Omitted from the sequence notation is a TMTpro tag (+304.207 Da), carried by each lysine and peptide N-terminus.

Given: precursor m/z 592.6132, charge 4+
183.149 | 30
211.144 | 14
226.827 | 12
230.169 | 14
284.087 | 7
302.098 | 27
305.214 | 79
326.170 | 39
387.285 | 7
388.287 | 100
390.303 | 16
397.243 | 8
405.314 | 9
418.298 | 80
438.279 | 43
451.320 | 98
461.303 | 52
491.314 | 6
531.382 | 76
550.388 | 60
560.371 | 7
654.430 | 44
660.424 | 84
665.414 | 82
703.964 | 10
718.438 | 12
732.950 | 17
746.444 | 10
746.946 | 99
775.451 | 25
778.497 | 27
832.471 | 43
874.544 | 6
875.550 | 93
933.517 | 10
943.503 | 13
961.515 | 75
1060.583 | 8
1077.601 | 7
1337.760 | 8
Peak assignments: {"183.149": "int(PL-CO)", "211.144": "int(PL)", "284.087": "int(EN[Deamidated]G-H2O)", "302.098": "int(EN[Deamidated]G)", "305.214": "cleaved tag", "326.170": "int(PLD)", "390.303": "a(1)+", "418.298": "b(1)+", "438.279": "y(5)++", "451.320": "y(1)+", "531.382": "b(2)+", "550.388": "y(2)+", "654.430": "y(6)++", "660.424": "b(3)+", "665.414": "y(3)+", "703.964": "y(7)++", "718.438": "int(GEVK)", "746.946": "b(8)++", "775.451": "b(4)+", "778.497": "y(4)+", "832.471": "b(5)+", "875.550": "y(5)+", "933.517": "a(6)+", "943.503": "b(6)-H2O+", "961.515": "b(6)+", "1060.583": "b(7)+"}
Peptide candidates:
#1 ILEN[Deamidated]GEVKPLDVK | 0.99
Modifications: deamidation on N4 | Calculated monoisotopic mass: 2366.4242 Da | Error: -0.2 ppm | Intensity explained: 82% | Cleavages seen: 12 of 12 | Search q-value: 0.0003 | Measured neutral mass: 2366.424 Da | Residues the ladder does not order: none

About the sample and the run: The peptides come from proteins digested with trypsin. MS/MS acquired on Orbitrap Fusion Lumos.